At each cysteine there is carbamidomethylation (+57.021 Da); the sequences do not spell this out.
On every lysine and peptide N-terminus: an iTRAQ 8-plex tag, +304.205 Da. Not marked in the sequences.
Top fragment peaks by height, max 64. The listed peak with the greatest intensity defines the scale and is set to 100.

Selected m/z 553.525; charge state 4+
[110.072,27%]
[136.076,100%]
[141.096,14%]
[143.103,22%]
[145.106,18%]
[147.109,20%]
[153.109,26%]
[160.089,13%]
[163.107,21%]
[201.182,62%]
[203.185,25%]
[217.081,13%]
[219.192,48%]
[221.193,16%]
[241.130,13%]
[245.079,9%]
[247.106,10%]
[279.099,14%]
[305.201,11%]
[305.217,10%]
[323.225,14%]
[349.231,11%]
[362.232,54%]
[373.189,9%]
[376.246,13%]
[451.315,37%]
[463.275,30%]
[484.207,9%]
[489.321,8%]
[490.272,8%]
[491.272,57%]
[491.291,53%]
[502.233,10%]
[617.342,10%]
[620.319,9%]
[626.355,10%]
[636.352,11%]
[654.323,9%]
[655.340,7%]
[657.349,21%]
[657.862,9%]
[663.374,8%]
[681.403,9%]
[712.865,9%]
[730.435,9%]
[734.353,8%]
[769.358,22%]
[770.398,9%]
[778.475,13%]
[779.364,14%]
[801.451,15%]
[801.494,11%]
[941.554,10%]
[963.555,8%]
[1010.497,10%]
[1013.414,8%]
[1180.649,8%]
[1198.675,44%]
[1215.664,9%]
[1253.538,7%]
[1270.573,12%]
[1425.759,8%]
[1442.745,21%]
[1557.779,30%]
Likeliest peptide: GEYDEDTRYPETK (confidence 99%)
Mods: only the fixed ones
Elemental formula: C82[13C]14H147N23[15N]2O34
Share of listed intensity explained: 41%
Backbone bonds with an ion: 9 of 12
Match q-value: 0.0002
Observed mass: 2210.071 Da
Stretches of unproven order: T7-R8, Y9-P10, E11-T12
Fragment assignments: {"y1+": 451.315, "y3+": 681.403, "y7+": 1198.675, "y8++": 657.349, "y9+": 1442.745, "y10+": 1557.779, "b1+": 362.232, "b2+": 491.272, "b3+": 654.323, "b4+": 769.358, "b6+": 1013.414, "b8+": 1270.573, "y7-H2O+": 1180.649, "y9-H2O++": 712.865, "b8-NH3+": 1253.538, "a2+": 463.275, "int(DT)": 217.081, "Imm-Y": 136.076}

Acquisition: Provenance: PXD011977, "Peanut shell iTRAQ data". Material from Arachis hypogaea was analysed. Recorded for this sample: run type: fraction series; material: shell; extract: high-pH reversed-phase peptide fraction; itraq channels: mixed treatment conditions. Digestion enzyme: trypsin. Spectra were acquired on TripleTOF 5600.